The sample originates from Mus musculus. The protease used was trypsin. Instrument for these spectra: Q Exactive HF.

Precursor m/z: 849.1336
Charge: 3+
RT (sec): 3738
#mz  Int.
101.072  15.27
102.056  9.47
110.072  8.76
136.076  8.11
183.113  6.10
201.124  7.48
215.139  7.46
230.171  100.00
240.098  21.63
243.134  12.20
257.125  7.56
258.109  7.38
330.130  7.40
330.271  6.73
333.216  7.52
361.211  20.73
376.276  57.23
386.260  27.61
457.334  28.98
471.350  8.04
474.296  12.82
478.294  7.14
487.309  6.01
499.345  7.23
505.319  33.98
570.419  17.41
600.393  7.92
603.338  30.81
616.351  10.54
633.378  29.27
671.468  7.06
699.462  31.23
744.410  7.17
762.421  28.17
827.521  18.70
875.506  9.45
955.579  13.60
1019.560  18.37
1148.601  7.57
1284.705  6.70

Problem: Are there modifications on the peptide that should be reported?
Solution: Reportable modification: yes; a TMT 6/10/11-plex tag on K2 and a TMT 6/10/11-plex tag on K18.

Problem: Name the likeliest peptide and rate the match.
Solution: VK[TMT6plex]LEQQVDDLEGSLEQEK[TMT6plex] [very strong]

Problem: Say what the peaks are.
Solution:
immonium Q	101.072
immonium E	102.056
internal SL-H2O	183.113
internal SL	201.124
internal LE-CO	215.139
whole tag	230.171
internal EQ-H2O	240.098
internal LE	243.134
internal QQ	257.125
internal EQ	258.109
internal VDD	330.130
y1	376.276
b2	457.334
internal K[TMT6plex]L	471.350
b6++	478.294
y2-H2O	487.309
y2	505.319
b3	570.419
internal K[TMT6plex]LE	600.393
y3-NH3	616.351
y3	633.378
a4	671.468
b4	699.462
y4-H2O	744.410
y4	762.421
b5	827.521
y5	875.506
b6	955.579
y7	1019.560
y8	1148.601
b9	1284.705

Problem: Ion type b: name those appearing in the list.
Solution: b2, b3, b4, b5, b6 and b9.

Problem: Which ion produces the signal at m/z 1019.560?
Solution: m/z 1019.560 is due to y7, that is, the last 7 residues (GSLEQEK), charge 1+.